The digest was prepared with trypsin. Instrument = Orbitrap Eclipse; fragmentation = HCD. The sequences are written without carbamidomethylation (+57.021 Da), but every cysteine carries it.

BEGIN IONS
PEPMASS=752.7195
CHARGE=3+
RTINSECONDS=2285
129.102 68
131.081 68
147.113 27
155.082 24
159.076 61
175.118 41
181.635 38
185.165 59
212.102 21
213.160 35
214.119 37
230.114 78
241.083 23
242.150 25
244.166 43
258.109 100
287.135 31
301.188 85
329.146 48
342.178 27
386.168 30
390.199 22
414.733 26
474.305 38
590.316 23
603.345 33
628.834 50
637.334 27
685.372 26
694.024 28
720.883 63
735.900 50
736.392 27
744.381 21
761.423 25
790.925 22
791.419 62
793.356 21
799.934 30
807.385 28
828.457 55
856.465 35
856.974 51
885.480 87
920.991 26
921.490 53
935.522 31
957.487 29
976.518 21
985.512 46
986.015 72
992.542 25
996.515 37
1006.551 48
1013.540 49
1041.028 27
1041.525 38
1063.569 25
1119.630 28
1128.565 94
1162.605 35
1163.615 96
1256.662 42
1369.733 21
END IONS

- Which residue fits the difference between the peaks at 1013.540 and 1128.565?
  gap=115.025; residue=aspartate (D); residue mass=115.027

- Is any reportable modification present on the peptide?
  No modifications to list.

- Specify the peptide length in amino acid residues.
  It has 20 residues.

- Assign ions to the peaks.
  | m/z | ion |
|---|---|
| 175.118 | y1 |
| 474.305 | y4 |
| 603.345 | y5 |
| 828.457 | y7 |
| 414.733 | y7 2+ |
| 885.480 | y8 |
| 1013.540 | y9 |
| 1128.565 | y10 |
| 1256.662 | y11 |
| 628.834 | y11 2+ |
| 1369.733 | y12 |
| 685.372 | y12 2+ |
| 735.900 | y13 2+ |
| 799.934 | y14 2+ |
| 856.465 | y15 2+ |
| 920.991 | y16 2+ |
| 985.512 | y17 2+ |
| 159.076 | b2 |
| 287.135 | b3 |
| 1041.525 | b19 2+ |
| 996.515 | y9-NH3 |
| 790.925 | y14-H2O 2+ |
| 791.419 | y14-NH3 2+ |
| 976.518 | y17-H2O 2+ |
| 1041.028 | y18-NH3 2+ |
| 131.081 | a2 |
| 155.082 | int(GP) |
| 185.165 | int(LV-CO) |
| 212.102 | int(QT-H2O) |
| 213.160 | int(LV) |
| 230.114 | int(QT) |
| 242.150 | int(IQ) |
| 258.109 | int(QE) |
| 329.146 | int(AQE) |
| 856.974 | y15 2+ 13C |
| 921.490 | y16 2+ 13C |
| 986.015 | y17 2+ 13C |

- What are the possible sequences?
  SAQEEIQTLKDQGPQESLVR, probability 0.99

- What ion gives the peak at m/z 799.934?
  The signal at m/z 799.934 corresponds to y14 2+, namely the last 14 residues (QTLKDQGPQESLVR), charge 2+.

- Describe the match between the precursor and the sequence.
  The mass error is -1.2 ppm, as the calculated m/z is 752.7204.

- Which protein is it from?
  Periplakin (Ppl, Q9R269), residues 913 to 932.

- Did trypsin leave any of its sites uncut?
  Missed cleavage count: 1; located after K10.